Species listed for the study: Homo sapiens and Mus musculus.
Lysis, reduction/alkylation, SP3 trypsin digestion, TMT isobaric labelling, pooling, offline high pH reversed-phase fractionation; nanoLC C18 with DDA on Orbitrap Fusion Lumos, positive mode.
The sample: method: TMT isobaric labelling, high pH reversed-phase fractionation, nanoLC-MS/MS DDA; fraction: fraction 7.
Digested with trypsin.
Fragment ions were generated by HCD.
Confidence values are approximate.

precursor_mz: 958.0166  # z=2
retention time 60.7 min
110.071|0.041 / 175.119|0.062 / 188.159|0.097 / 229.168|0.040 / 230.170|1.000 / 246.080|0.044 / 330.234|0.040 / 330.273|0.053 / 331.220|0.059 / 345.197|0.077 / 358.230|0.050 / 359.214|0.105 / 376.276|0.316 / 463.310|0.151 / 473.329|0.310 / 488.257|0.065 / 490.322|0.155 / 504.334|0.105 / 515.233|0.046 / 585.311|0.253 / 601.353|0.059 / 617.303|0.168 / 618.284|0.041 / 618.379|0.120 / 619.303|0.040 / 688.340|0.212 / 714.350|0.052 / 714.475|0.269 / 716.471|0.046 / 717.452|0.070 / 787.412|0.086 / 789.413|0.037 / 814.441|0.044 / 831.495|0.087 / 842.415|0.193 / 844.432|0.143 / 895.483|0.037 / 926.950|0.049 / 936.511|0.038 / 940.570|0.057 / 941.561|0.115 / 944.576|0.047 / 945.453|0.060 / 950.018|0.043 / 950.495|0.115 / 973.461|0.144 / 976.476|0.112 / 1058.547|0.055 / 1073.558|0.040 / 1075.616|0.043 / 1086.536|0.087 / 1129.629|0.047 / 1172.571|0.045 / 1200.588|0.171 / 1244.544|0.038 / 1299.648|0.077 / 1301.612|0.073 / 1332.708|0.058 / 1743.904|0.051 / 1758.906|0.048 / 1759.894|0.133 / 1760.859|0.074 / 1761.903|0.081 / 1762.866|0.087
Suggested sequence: (tmt)-EEEAVGMPEPLQK(tmt) (0.99)
Modified residues: a TMT 6/10/11-plex tag on the N-terminus and a TMT 6/10/11-plex tag on K13 | Monoisotopic mass: 1914.0174 Da | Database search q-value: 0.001 | Protein's organism: Mus musculus | Observed mass: 1914.019 Da
Annotation:
110.071|0.041 <unassigned> / 175.119|0.062 <unassigned> / 188.159|0.097 <unassigned> / 229.168|0.040 <unassigned> / 230.170|1.000 <intact tag> / 246.080|0.044 <unassigned> / 330.234|0.040 <unassigned> / 330.273|0.053 <unassigned> / 331.220|0.059 <a1> / 345.197|0.077 <unassigned> / 358.230|0.050 <unassigned> / 359.214|0.105 <b1> / 376.276|0.316 <y1> / 463.310|0.151 <unassigned> / 473.329|0.310 <unassigned> / 488.257|0.065 <b2> / 490.322|0.155 <unassigned> / 504.334|0.105 <y2> / 515.233|0.046 <unassigned> / 585.311|0.253 <unassigned> / 601.353|0.059 <unassigned> / 617.303|0.168 <b3> / 618.284|0.041 <unassigned> / 618.379|0.120 <unassigned> / 619.303|0.040 <unassigned> / 688.340|0.212 <b4> / 714.350|0.052 <unassigned> / 714.475|0.269 <y4> / 716.471|0.046 <unassigned> / 717.452|0.070 <unassigned> / 787.412|0.086 <b5> / 789.413|0.037 <unassigned> / 814.441|0.044 <unassigned> / 831.495|0.087 <unassigned> / 842.415|0.193 <unassigned> / 844.432|0.143 <b6> / 895.483|0.037 <unassigned> / 926.950|0.049 <unassigned> / 936.511|0.038 <unassigned> / 940.570|0.057 <y6> / 941.561|0.115 <unassigned> / 944.576|0.047 <unassigned> / 945.453|0.060 <unassigned> / 950.018|0.043 <unassigned> / 950.495|0.115 <unassigned> / 973.461|0.144 <unassigned> / 976.476|0.112 <unassigned> / 1058.547|0.055 <unassigned> / 1073.558|0.040 <unassigned> / 1075.616|0.043 <unassigned> / 1086.536|0.087 <unassigned> / 1129.629|0.047 <unassigned> / 1172.571|0.045 <unassigned> / 1200.588|0.171 <unassigned> / 1244.544|0.038 <unassigned> / 1299.648|0.077 <unassigned> / 1301.612|0.073 <unassigned> / 1332.708|0.058 <unassigned> / 1743.904|0.051 <unassigned> / 1758.906|0.048 <unassigned> / 1759.894|0.133 <unassigned> / 1760.859|0.074 <unassigned> / 1761.903|0.081 <unassigned> / 1762.866|0.087 <unassigned>